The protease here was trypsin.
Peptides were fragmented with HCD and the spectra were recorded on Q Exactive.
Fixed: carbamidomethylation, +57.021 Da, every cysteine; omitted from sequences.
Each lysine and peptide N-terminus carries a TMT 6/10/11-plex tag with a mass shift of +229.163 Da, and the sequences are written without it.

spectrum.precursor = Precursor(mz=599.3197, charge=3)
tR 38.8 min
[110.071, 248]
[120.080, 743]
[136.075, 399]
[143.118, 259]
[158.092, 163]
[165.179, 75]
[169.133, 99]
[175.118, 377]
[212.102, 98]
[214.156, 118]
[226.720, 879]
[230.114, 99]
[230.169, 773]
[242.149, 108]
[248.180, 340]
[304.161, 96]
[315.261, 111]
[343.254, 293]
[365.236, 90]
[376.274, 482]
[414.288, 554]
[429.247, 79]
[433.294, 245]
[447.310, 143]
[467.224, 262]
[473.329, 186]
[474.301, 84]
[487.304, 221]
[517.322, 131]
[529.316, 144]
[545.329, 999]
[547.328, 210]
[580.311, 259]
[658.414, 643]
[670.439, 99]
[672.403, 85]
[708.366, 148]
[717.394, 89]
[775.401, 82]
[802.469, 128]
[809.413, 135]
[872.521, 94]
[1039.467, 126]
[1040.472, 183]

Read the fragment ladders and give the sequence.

Neutral precursor mass: 1794.937 Da, from m/z 599.3197 at charge 3+.

The y series is read from the C-terminus and starts from water plus a proton (19.018):
y1 175.118: +156.100 = R
y2 304.161: +129.043 = E
y3 467.224: +163.063 = Y
y4 580.311: +113.087 = L/I
y5 708.366: +128.055 = Q
y6 809.413: +101.047 = T
y8 1039.467: +230.054 = perhaps D + D
From the end of the y ladder to the whole peptide (MH+): 756.48 = a gap of unknown composition

Series: b; read from: N-terminus; start: a proton (1.007):
b1 343.254: +342.247 = L/I with the terminal +229.16
b2 414.288: +71.034 = A
b3 545.329: +131.041 = M
b4 658.414: +113.085 = L/I

The complement of y 1039.467 lies 99.07 from b 658.414: V

Result: LAMLV[230.054]TQLYER, incomplete where a mass is shown. Mass does not tell L from I, so L stands for either.

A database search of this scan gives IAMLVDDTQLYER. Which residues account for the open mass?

- DD: calculated 230.054, observed 230.054
Whole peptide: calculated 1794.939 Da, measured 1794.937.

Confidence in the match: very strong, 99%
Fragment assignments: {"b3": 545.329, "intact tag": 230.169, "b4": 658.414, "b2": 414.288, "imm(Y)": 136.075, "y1": 175.118, "b1": 343.254, "y3": 467.224, "y4": 580.311, "y1-NH3": 158.092, "y5": 708.366, "y6": 809.413, "y8": 1039.467, "int. QL-CO": 214.156, "a1": 315.261, "int. QL": 242.149, "int. TQ": 230.114, "int. TQ-H2O": 212.102, "y2": 304.161}